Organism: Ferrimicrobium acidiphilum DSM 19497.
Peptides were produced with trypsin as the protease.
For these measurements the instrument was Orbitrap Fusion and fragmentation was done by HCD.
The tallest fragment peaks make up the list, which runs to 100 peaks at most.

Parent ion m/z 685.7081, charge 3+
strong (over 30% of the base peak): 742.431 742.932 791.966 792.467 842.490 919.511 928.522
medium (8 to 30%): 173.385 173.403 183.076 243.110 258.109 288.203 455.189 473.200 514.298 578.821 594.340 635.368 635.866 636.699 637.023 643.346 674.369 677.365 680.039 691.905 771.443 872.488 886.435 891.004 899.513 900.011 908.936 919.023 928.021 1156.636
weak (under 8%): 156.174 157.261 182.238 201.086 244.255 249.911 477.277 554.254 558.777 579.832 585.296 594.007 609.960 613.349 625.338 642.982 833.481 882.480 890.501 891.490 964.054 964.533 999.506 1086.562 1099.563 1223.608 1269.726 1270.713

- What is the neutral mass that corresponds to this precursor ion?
  The value is 2054.102 Da, the product of (m/z − 1.00728) and 3.

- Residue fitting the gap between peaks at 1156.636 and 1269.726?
  Gap 113.090: leucine or isoleucine (L/I), residue mass 113.084.

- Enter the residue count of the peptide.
  The peptide is 19 residues long.

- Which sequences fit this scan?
  [+42.0106]-SAGNTVTLIGNLTKEPELR (very high)

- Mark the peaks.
  288.203	y2
514.298	y4
643.346	y5
771.443	y6
872.488	y7
1156.636	y10
578.821	y10 2+
1269.726	y11
635.368	y11 2+
691.905	y12 2+
742.431	y13 2+
791.966	y14 2+
842.490	y15 2+
899.513	y16 2+
928.021	y17 2+
201.086	b2
258.109	b3
473.200	b5
625.338	y5-H2O
833.481	y15-H2O 2+
890.501	y16-H2O 2+
891.004	y16-NH3 2+
919.023	y17-H2O 2+
919.511	y17-NH3 2+
183.076	b2-H2O
455.189	b5-H2O
554.254	b6-H2O
680.039	parent-NH3 3+
243.110	internal AGN
635.866	y11 2+ M+1
742.932	y13 2+ M+1
792.467	y14 2+ M+1
900.011	y16 2+ M+1
928.522	y17 2+ M+1